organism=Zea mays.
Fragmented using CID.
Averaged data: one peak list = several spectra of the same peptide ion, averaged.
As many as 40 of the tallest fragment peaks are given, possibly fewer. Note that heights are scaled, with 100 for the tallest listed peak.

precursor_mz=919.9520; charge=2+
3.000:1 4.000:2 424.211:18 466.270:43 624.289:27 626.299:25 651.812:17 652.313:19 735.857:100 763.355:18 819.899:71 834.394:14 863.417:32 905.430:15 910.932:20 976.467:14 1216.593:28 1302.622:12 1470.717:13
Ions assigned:
- y4, 466.270
- y5 +C[Carbamidomethyl], 626.299
- y6 +H, 763.355
- y7 +A, 834.394
- y8 +A, 905.430
- y9 +A, 976.467
- y13, 1302.622
- y13(2+), 651.812
- y17(2+), 819.899
- b7, 624.289
- b10 +PAA, 863.417
- precursor-H2O(2+), 910.932
- internal PAPAS, 424.211
- y13(2+) 13C, 652.313
What it could be: {"[Acetyl]-ASPAPASPAAAAAHC[Carbamidomethyl]PPPR": "secure, 99%"}
Modified residues: acetylation on the N-terminus and carbamidomethylation on C15
Theoretical neutral mass: 1837.8894 Da
Bonds covered: 9 of 18
Residues whose order the peaks leave open: A1-S2, P3-A6, P8-A10, P16-R19